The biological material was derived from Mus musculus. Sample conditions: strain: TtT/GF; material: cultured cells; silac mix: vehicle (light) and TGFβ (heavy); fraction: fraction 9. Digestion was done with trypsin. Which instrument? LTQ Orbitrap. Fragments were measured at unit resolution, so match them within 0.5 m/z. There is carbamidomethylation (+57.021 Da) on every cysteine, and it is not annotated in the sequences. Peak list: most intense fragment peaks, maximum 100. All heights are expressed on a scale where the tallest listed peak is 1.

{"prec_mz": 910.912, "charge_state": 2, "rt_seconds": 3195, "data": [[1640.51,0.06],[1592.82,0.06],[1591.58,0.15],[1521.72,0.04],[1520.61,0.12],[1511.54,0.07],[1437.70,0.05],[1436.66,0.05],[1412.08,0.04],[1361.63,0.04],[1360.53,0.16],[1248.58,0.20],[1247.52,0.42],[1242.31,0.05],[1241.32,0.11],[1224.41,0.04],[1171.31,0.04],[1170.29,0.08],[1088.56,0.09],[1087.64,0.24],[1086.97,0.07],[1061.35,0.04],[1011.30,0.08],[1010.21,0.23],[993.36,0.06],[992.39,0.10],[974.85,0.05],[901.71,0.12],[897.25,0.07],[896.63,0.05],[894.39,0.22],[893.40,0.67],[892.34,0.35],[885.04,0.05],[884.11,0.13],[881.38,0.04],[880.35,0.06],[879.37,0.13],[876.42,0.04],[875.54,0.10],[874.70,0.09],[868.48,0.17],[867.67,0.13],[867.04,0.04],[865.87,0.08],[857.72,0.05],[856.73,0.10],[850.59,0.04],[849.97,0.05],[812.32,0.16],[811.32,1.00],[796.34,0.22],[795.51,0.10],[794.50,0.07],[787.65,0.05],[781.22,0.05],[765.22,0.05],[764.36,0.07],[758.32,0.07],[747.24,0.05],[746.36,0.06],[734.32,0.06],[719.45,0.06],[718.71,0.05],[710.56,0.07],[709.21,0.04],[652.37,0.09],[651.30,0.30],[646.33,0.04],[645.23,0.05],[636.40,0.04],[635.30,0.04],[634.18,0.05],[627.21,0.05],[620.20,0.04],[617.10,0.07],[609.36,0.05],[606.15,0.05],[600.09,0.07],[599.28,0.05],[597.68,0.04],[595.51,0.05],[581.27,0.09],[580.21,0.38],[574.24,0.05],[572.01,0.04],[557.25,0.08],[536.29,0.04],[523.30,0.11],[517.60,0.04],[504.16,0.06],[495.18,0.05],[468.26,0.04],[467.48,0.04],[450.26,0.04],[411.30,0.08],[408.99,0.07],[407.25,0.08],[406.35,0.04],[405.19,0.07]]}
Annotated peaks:
- y4, 523.30
- y5, 580.21
- y6, 651.30
- y7, 811.32
- y9, 1087.64
- y10, 1247.52
- y11, 1360.53
- y12, 1520.61
- y13, 1591.58
- y13++, 796.34
- b5, 574.24
- b6, 734.32
- b7, 897.25
- b8, 1010.21
- b9, 1170.29
- b10, 1241.32
- b13, 1511.54
- b14, 1640.51
- y6-NH3, 634.18
- b5-NH3, 557.25
- b7-H2O, 879.37
- b8-H2O, 992.39
- b10-NH3, 1224.41
- precursor-H2O++, 901.71
- y5 M+1, 581.27
- y6 M+1, 652.37
- y7 M+1, 812.32
- b8 M+1, 1011.30
- y9 M+1, 1088.56
- b9 M+1, 1171.31
- b10 M+1, 1242.31
- y10 M+1, 1248.58
- y11 M+1, 1361.63
- y12 M+1, 1521.72
Peptide call: TQACLCYICAGNVER[Label:13C(6)]
Conf.: firm
Runners-up: none
Modified residues: a heavy SILAC label on R15 | Molecular formula: C67[13C]6H119N23O25S3 | Calculated mass: 1819.8111 Da | Intensity explained: 51% | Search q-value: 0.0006 | Protein: Protein transport protein Sec31A (Sec31a, Q3UPL0) | Residues: 685-699 | Measured neutral mass: 1819.809 Da